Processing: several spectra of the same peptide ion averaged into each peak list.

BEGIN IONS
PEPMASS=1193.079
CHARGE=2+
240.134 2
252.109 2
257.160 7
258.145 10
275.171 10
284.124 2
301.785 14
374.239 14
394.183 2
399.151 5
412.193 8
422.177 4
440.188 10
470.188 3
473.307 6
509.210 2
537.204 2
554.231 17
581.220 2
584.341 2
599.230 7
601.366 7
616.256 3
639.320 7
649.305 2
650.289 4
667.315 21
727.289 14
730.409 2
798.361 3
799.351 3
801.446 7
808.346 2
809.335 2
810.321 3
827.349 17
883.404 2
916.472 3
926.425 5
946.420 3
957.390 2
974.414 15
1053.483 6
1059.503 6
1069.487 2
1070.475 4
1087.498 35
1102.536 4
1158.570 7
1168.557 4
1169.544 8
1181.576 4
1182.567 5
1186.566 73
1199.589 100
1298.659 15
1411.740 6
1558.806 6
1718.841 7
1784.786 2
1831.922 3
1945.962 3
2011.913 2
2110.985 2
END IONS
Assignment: GASSHNLC(+57.02)FLVPGEDAEQVVQK 99%
Monoisotopic mass: 2384.1431 Da
Cleavages seen: 15 of 21
Organism: Escherichia coli
Stretches of unproven order: G1-H5, G13-E14, Q21-K22
Peak assignments:
| m/z | ion |
|---|---|
| 252.11 | int(HN) |
| 257.16 | y2-H2O |
| 258.15 | y2-NH3 |
| 275.17 | y2 |
| 284.12 | int(PGE) |
| 374.24 | y3 |
| 399.15 | int(PGED) |
| 412.19 | a5 |
| 422.18 | b5-H2O |
| 440.19 | b5 |
| 470.19 | int(PGEDA) |
| 473.31 | y4 |
| 537.20 | b6-NH3 |
| 554.23 | b6 |
| 584.34 | y5-NH3 |
| 599.23 | int(PGEDAE) |
| 601.37 | y5 |
| 639.32 | a7 |
| 649.31 | b7-H2O |
| 650.29 | b7-NH3 |
| 667.32 | b7 |
| 730.41 | y6 |
| 799.35 | a8 |
| 801.45 | y7 |
| 809.34 | b8-H2O |
| 810.32 | b8-NH3 |
| 827.35 | b8 |
| 916.47 | y8 |
| 946.42 | a9 |
| 957.39 | b9-NH3 |
| 974.41 | b9 |
| 1059.50 | a10 |
| 1069.49 | b10-H2O |
| 1070.48 | b10-NH3 |
| 1087.50 | b10 |
| 1102.54 | y10 |
| 1158.57 | a11 |
| 1168.56 | b11-H2O |
| 1169.54 | b11-NH3 |
| 1181.58 | y11-H2O |
| 1182.57 | y11-NH3 |
| 1186.57 | b11 |
| 1199.59 | y11 |
| 1298.66 | y12 |
| 1411.74 | y13 |
| 1558.81 | y14 |
| 1718.84 | y15 |
| 1784.79 | b17 |
| 1831.92 | y16 |
| 1945.96 | y17 |
| 2011.91 | b19 |
| 2110.99 | b20 |

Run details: Sampled organism(s): Escherichia coli. Fragmentation = HCD.